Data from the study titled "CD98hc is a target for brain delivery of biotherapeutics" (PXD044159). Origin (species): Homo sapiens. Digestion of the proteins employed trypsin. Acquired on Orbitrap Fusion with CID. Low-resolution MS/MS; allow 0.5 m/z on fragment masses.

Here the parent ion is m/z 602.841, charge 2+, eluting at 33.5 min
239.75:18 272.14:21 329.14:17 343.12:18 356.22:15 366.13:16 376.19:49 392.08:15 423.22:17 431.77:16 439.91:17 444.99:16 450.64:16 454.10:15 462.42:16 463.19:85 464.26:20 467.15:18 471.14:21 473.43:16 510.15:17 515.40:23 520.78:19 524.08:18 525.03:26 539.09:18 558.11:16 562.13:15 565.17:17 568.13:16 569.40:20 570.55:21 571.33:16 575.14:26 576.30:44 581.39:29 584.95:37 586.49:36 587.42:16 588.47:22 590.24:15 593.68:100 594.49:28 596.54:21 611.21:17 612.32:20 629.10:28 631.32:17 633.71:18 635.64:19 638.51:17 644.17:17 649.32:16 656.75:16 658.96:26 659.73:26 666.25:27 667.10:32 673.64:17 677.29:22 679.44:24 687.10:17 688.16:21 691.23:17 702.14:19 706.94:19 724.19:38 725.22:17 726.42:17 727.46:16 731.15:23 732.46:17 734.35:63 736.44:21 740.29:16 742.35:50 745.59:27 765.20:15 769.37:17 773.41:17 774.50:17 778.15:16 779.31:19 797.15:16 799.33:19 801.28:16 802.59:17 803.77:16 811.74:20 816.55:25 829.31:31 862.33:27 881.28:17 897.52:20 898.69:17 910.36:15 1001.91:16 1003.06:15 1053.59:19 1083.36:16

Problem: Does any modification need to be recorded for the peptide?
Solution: Yep: a TMT 6/10/11-plex tag on K10.

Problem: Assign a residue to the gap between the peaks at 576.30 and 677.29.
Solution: Subtraction gives 100.99, which matches the residue mass of threonine (T) (101.05).

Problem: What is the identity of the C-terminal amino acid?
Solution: K, lysine.

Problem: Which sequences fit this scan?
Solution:
1) GVDAQGTLSK(tmt) - 99%

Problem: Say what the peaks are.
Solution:
| m/z | ion |
|---|---|
| 376.19 | y1 |
| 463.19 | y2 |
| 576.30 | y3 |
| 677.29 | y4 |
| 734.35 | y5 |
| 862.33 | y6 |
| 272.14 | b3 |
| 343.12 | b4 |
| 471.14 | b5 |
| 629.10 | b7 |
| 742.35 | b8 |
| 829.31 | b9 |
| 454.10 | b5-NH3 |
| 510.15 | b6-H2O |
| 611.21 | b7-H2O |
| 724.19 | b8-H2O |
| 593.68 | precursor-H2O++ |
| 464.26 | y2 isotope |

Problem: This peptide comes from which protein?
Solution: Myelin basic protein (MBP, P02686), residues 277 to 286.

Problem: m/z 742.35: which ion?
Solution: The ion b8 accounts for m/z 742.35: the first 8 residues (GVDAQGTL), charge 1+.

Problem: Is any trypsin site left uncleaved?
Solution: None were missed.

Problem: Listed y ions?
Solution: y1, y2, y3, y4, y5 and y6.